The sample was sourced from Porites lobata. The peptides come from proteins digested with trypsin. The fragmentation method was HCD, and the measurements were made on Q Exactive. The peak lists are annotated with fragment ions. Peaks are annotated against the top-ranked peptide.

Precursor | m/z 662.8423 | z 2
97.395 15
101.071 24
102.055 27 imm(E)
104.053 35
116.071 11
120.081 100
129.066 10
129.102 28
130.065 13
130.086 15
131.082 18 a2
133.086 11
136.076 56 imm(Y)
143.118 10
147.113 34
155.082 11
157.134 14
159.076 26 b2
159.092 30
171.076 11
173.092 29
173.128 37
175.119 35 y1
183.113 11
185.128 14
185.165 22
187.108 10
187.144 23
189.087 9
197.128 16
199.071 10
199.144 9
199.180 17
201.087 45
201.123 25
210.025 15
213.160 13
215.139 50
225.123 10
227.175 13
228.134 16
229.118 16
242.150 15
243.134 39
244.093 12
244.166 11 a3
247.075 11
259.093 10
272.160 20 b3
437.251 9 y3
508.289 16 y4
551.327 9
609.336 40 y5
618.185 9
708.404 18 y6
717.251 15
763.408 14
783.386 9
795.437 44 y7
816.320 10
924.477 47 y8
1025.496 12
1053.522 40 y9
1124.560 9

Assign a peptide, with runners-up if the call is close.
1) SAIEESVTAYVR: very high, 99%

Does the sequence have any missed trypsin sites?
The peptide contains none.